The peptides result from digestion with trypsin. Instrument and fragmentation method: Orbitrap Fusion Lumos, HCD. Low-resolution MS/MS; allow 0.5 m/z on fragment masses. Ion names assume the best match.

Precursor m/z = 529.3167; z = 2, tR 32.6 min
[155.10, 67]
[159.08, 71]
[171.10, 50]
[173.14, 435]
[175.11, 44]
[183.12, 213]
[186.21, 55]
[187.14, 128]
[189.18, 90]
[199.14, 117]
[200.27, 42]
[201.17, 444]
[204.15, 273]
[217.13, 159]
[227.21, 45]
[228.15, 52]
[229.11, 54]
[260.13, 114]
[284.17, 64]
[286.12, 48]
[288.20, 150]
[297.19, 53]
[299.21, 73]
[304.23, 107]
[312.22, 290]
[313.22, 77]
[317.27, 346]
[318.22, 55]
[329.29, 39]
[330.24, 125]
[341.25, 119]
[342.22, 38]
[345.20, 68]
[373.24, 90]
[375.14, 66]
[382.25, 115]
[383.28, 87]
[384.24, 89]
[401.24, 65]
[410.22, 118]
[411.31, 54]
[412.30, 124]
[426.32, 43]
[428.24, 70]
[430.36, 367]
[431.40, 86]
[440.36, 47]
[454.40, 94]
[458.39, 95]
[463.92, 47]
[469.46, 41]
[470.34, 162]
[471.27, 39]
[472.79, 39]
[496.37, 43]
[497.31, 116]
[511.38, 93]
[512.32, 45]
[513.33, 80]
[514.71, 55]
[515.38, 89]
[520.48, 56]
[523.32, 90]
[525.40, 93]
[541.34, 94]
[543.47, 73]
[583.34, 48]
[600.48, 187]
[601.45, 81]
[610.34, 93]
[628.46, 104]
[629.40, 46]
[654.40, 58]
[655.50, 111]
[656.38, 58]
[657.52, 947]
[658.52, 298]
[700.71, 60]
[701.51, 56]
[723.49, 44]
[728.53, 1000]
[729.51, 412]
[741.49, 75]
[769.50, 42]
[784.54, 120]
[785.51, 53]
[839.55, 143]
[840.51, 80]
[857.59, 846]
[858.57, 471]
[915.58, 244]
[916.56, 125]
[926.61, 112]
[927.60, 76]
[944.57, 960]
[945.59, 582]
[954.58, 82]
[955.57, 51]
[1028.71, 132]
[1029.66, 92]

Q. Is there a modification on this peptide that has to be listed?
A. None.

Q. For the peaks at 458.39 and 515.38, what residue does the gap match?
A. Between the peaks lies a gap of 56.99, matching glycine (G), for which the residue mass is 57.02.

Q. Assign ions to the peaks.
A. 204.15 -> y_2 +GK, 317.27 -> y_3 +L, 430.36 -> y_4 +L, 543.47 -> y_5 +I, 600.48 -> y_6 +G, 657.52 -> y_7 +G, 329.29 -> y_7(2+), 728.53 -> y_8 +A, 857.59 -> y_9 +E, 944.57 -> y_10 +S, 472.79 -> y_10(2+), 201.17 -> b_2 +LS, 330.24 -> b_3 +E, 401.24 -> b_4 +A, 458.39 -> b_5 +G, 515.38 -> b_6 +G, 628.46 -> b_7 +I, 741.49 -> b_8 +L, 186.21 -> y_2-H2O, 187.14 -> y_2-NH3, 299.21 -> y_3-H2O, 412.30 -> y_4-H2O, 839.55 -> y_9-H2O, 926.61 -> y_10-H2O, 183.12 -> b_2-H2O, 312.22 -> b_3-H2O, 440.36 -> b_5-H2O, 497.31 -> b_6-H2O, 610.34 -> b_7-H2O, 723.49 -> b_8-H2O, 173.14 -> a_2, 373.24 -> a_4, 431.40 -> y_4 M+1, 601.45 -> y_6 M+1, 629.40 -> b_7 M+1, 658.52 -> y_7 M+1, 729.51 -> y_8 M+1, 858.57 -> y_9 M+1, 945.59 -> y_10 M+1

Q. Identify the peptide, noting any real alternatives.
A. {"LSEAGGILLGK": 0.99}